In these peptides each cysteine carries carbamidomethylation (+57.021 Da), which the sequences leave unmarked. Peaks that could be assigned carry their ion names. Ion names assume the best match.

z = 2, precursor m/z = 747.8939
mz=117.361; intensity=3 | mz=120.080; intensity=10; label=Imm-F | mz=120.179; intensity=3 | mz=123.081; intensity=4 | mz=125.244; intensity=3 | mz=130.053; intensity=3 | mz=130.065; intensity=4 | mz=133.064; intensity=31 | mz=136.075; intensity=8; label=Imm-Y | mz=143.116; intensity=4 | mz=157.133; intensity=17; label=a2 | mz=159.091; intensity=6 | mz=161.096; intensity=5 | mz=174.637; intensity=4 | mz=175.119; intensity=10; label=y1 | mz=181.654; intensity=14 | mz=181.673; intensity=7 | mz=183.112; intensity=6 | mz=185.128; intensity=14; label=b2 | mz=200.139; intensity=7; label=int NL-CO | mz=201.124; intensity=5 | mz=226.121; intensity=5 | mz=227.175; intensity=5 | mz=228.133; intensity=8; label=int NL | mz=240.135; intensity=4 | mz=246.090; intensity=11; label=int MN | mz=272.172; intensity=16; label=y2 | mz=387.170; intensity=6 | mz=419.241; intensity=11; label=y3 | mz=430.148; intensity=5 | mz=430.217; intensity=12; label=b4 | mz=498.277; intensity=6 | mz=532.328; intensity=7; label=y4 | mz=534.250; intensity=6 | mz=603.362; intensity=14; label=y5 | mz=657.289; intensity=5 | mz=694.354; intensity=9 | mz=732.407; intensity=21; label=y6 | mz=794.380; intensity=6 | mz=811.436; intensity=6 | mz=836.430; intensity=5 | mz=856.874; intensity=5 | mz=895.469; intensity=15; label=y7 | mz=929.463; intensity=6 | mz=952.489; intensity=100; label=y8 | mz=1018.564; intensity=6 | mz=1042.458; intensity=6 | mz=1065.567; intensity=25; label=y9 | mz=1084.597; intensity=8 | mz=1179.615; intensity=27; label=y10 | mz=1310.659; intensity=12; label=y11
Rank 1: ALMNLGYEALFPR (prob. 99%)
Modified residues: none; Calculated mass: 1493.7701 Da; Precursor mass error: +2.1 ppm; Bonds covered: 11 of 12; Precursor neutral mass: 1493.773 Da

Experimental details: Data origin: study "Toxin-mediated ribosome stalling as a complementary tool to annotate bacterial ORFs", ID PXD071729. The sample was sourced from Mycobacterium tuberculosis H37Rv. The proteins underwent trypsin digestion. Instrument of acquisition: Orbitrap Eclipse.